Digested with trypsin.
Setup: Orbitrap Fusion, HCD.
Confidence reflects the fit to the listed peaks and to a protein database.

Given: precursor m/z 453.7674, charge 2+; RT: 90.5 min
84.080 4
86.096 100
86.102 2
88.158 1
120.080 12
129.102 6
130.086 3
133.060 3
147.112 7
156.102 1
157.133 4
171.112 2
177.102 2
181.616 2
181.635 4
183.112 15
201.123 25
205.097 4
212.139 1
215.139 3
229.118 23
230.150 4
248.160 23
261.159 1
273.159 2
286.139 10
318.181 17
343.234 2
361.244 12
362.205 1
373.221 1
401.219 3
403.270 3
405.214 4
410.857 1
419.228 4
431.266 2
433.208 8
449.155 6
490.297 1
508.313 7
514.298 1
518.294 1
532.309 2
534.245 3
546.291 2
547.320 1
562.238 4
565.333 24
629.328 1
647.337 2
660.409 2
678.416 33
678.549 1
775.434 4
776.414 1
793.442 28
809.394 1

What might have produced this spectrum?
LDLGFLTK
Reliability: 0.99

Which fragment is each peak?
imm. K-NH3 = 84.080, imm. L/I = 86.096, imm. F = 120.080, y1-H2O = 129.102, y1-NH3 = 130.086, y1 = 147.112, LG internal = 171.112, GF-CO internal = 177.102, a2 = 201.123, GF internal = 205.097, LT internal = 215.139, b2 = 229.118, y2-H2O = 230.150, y2 = 248.160, FL internal = 261.159, DLG internal = 286.139, LGF internal = 318.181, y3-H2O = 343.234, y3 = 361.244, FLT internal = 362.205, GFLT internal = 419.228, LGFL internal = 431.266, DLGF internal = 433.208, y4-H2O = 490.297, y4 = 508.313, a5 = 518.294, b5 = 546.291, y5-H2O = 547.320, y5 = 565.333, y6-H2O = 660.409, y6 = 678.416, y7-H2O = 775.434, y7-NH3 = 776.414, y7 = 793.442